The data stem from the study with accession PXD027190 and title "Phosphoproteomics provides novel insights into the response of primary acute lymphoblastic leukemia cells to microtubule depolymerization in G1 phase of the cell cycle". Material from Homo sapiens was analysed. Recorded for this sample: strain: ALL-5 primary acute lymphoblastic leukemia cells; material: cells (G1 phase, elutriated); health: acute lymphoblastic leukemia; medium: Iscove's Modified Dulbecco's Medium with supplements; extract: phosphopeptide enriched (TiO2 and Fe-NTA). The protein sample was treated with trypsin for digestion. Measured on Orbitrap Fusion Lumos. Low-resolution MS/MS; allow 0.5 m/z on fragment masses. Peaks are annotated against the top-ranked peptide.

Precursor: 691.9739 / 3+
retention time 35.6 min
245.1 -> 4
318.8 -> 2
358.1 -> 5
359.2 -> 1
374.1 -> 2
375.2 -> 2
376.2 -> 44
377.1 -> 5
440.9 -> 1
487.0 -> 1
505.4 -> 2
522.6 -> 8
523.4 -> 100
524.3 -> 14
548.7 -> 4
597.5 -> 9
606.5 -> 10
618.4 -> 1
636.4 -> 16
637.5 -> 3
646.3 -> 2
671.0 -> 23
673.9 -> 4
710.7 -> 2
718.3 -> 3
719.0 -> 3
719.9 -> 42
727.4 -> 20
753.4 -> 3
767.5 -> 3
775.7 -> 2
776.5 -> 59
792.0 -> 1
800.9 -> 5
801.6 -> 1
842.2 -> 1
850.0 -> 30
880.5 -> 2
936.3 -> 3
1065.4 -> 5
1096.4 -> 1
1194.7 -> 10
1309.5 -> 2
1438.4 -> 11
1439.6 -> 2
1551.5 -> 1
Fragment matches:
mz,ion
376.2,y1
523.4,y2
636.4,y3
880.5,y5
936.3,b6
1065.4,b7
1309.5,b9
1438.4,b10
719.9,b10++
1551.5,b11
776.5,b11++
850.0,b12++
1096.4,b8-H3PO4
548.7,b8-H3PO4++
606.5,b9-H3PO4++
671.0,b10-H3PO4++
727.4,b11-H3PO4++
767.5,b11-H2O++
800.9,b12-H3PO4++
597.5,b8++ or b3
377.1,y1 iso1
524.3,y2 iso1
637.5,y3 iso1
Candidates, best first:
  [+229.1629]-S[+79.9663]SLS[+79.9663]GDEEDELFK[+229.1629] | 35%
  [+229.1629]-SS[+79.9663]LS[+79.9663]GDEEDELFK[+229.1629] | 30%
  [+229.1629]-S[+79.9663]S[+79.9663]LSGDEEDELFK[+229.1629] | 30%
Measured neutral mass: 2072.900 Da